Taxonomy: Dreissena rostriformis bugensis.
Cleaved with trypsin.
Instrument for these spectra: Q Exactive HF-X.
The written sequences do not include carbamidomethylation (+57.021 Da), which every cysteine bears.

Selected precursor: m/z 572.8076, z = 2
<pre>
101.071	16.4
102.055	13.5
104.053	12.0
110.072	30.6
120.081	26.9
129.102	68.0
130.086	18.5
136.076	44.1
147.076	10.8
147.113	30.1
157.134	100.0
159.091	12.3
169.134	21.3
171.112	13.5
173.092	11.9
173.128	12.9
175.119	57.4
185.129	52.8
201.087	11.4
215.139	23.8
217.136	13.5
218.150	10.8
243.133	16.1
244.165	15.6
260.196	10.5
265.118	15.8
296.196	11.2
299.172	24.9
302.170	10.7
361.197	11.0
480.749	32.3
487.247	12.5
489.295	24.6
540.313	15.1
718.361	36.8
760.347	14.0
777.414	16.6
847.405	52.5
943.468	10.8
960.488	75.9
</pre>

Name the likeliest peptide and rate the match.
AILENDKWR
ID confidence: 99%
Not ruled out: none found

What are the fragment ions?
175.119	y1
361.197	y2
489.295	y3
718.361	y5
847.405	y6
960.488	y7
480.749	y7^2+
185.129	b2
943.468	y7-NH3
157.134	a2
215.139	int LE-CO
243.133	int LE
102.055	immonium E
159.091	immonium W